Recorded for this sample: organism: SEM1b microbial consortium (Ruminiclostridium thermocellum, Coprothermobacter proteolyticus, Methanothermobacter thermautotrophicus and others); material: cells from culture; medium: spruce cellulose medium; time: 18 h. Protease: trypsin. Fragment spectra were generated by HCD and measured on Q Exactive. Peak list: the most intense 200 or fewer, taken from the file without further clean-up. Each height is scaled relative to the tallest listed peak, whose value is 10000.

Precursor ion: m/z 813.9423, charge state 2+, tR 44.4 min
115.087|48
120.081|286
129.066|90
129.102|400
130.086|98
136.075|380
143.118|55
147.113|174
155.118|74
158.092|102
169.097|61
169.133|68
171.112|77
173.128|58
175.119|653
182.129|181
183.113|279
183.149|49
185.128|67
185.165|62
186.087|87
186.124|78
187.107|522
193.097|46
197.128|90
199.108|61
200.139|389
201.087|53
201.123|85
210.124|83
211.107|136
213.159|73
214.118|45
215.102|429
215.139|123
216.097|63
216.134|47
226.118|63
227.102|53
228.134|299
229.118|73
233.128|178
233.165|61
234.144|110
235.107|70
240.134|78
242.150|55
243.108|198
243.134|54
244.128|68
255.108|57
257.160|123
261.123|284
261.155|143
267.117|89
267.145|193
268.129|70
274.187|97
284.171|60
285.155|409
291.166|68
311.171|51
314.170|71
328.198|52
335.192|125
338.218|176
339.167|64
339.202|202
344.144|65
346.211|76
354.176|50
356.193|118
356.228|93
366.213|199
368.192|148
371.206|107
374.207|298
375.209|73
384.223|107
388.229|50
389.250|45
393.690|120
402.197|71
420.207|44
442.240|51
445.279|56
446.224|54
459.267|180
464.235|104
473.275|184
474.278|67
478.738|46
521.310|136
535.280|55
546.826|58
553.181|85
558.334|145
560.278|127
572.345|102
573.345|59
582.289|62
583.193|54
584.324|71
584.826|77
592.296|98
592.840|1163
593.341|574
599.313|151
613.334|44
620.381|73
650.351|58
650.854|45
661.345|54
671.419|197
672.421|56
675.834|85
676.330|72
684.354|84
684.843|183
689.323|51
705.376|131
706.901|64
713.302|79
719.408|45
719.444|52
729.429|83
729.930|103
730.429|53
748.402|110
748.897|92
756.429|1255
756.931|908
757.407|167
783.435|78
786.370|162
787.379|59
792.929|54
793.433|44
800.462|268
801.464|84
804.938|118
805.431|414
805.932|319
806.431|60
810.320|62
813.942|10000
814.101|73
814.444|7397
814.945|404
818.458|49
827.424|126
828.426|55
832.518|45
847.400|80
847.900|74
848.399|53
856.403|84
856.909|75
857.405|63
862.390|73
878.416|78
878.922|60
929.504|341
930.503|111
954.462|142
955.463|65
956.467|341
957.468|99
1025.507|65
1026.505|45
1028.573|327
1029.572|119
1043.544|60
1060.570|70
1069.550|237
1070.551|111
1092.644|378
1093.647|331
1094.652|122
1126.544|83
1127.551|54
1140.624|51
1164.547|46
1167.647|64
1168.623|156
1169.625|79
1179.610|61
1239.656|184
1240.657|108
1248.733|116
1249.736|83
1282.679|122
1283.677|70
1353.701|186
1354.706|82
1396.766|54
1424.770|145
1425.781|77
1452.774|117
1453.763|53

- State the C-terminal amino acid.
  It is arginine (R).

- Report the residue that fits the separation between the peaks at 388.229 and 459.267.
  The gap comes to 71.038. The residue that fits is alanine (A), residue mass 71.037.

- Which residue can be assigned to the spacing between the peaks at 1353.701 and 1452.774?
  A gap of 99.073 fits valine (V), residue mass 99.068.

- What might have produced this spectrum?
  DVLDRVEEIVANVR
P(correct): 0.99

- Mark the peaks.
  parent^2: 813.942
parent^2 iso1: 814.444
y13^2: 756.429
y10^2: 592.840
y13^2 iso1: 756.931
y1: 175.119
y10^2 iso1: 593.341
a2: 187.107
b2: 215.102
parent-NH3^2: 805.431
int(VAN): 285.155
parent^2 iso2: 814.945
y8: 929.504
b8: 956.467
y9: 1028.573
parent-NH3^2 iso1: 805.932
y7: 800.462
b9: 1069.550
y6: 671.419
b12: 1353.701
b11: 1239.656
y4: 459.267
b10: 1168.623
b5: 599.313
y5: 558.334
a13: 1424.770
b7: 827.424
y2-NH3: 257.160
int(EI-CO): 215.139
y11-NH3: 1282.679
y9 iso1: 1029.572
parent-H2O^2: 804.938
b13: 1452.774
y8 iso1: 930.503
b9 iso1: 1070.551
b11 iso1: 1240.657
int(VANV): 384.223
y3-NH3: 371.206
y1-NH3: 158.092
b8 iso1: 957.468
y2: 274.187
int(AN): 186.087
int(LD-CO): 201.123
y7 iso1: 801.464
b12 iso1: 1354.706
b10 iso1: 1169.625
int(NV-CO): 186.124
y7-NH3: 783.435
a13 iso1: 1425.781
y10-NH3^2 iso1: 584.826
int(VA): 171.112
int(LD): 229.118
int(VL): 213.159
y10-NH3^2: 584.324
y11-NH3 iso1: 1283.677
y10-NH3: 1167.647
y12^2: 706.901
b5-NH3: 582.289
int(VL-CO): 185.165
parent-NH3^2 iso2: 806.431
y11^2: 650.351
y6 iso1: 672.421
b7 iso1: 828.426
b9^2: 535.280
int(VA-CO): 143.118
int(EI): 243.134
a10: 1140.624
y4-NH3: 442.240
y3: 388.229
b8^2: 478.738
y11^2 iso1: 650.854
int(NV): 214.118

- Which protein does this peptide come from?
  Histidinol dehydrogenase (hisD, A3DJF1, Acetivibrio thermocellus), residues 29 to 42.

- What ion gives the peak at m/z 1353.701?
  That peak, m/z 1353.701, is b12: the first 12 residues (DVLDRVEEIVAN), charge 1+.

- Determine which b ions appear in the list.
  b2, b5, b7, b8, b9, b10, b11, b12 and b13.

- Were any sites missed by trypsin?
  Yes, 1; the enzyme did not cut after R5.